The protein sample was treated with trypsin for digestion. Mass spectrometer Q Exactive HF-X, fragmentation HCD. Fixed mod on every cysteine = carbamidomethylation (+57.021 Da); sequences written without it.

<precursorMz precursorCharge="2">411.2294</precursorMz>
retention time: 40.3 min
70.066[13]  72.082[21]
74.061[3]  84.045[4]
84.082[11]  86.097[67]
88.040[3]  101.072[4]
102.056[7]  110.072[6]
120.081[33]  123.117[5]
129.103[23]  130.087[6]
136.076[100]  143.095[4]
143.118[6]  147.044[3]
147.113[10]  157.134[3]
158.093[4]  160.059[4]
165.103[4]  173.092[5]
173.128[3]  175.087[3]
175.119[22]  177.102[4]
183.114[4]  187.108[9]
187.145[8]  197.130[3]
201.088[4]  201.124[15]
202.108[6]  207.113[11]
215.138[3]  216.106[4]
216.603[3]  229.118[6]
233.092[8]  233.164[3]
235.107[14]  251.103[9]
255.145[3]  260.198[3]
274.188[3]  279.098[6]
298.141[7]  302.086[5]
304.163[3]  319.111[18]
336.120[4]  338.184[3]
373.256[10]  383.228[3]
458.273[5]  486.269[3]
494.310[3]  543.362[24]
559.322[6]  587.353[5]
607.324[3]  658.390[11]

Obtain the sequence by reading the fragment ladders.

A precursor at m/z 411.2294 with charge 2+ means a neutral mass of 820.444 Da.

y-ion ladder, read starting at the C-terminus, from H2O plus a proton (19.018):
y1 175.119: +156.101 = R
y2 274.188: +99.069 = V
y3 373.256: +99.068 = V
y5 543.362: +170.106 = a gap, perhaps A + V, or G + L/I
y6 658.390: +115.028 = D
Final y -> MH+: 163.06 = Y

Stepping through the b ions from the N-terminus, beginning from a proton (1.007):
b2 279.098: +278.091 = a gap, perhaps D + Y, or F + M, or M + M(+15.99)
b3 336.120: +57.022 = G

The complement of y 373.256 lies 113.08 from b 336.120: L/I

YDGLVVR, calculated mass 820.444 Da, is the peptide that was matched. Note that the steps do not separate L from I.

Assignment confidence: confident
Fragment annotation: y1 at 175.119, y2 at 274.188, y3 at 373.256, y5 at 543.362, y6 at 658.390, b2 at 279.098, b3 at 336.120, y1-NH3 at 158.093, a2 at 251.103, immonium V at 72.082, immonium L/I at 86.097, immonium D at 88.040, immonium Y at 136.076